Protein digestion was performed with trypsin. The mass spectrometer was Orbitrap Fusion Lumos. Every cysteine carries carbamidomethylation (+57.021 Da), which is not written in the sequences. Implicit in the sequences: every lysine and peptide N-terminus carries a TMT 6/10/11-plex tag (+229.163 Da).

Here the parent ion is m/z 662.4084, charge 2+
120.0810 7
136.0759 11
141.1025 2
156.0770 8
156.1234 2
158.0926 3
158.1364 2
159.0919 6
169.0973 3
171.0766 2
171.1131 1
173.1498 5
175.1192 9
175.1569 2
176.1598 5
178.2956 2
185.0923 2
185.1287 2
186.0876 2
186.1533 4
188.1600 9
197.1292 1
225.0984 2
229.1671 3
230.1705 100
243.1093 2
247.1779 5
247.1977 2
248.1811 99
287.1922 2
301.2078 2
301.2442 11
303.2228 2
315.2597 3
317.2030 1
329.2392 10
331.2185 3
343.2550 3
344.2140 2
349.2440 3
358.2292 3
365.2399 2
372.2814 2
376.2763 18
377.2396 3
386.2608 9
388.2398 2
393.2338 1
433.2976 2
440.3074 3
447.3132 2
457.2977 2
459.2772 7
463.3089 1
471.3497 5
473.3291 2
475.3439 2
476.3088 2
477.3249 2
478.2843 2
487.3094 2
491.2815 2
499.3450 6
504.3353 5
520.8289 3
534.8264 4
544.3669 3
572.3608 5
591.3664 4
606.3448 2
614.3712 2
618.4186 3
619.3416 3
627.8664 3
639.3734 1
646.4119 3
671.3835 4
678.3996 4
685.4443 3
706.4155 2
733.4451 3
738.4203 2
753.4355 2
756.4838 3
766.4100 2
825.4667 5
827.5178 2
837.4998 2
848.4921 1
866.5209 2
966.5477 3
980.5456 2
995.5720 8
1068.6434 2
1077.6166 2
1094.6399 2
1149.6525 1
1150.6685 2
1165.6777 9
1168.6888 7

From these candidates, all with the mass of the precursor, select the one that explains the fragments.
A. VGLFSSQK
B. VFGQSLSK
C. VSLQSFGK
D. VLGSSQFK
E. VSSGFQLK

VGLFSSQK, candidate A.

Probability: 0.99
What each peak is:
230.17: whole tag
376.28: y1
301.24: a1
329.24: b1
386.26: b2
995.57: y7
120.08: F immonium
499.35: b3
825.47: y5
471.35: a3
504.34: y2
678.40: y4
591.37: y3
618.42: a4
646.41: b4
733.45: b5
487.31: y2-NH3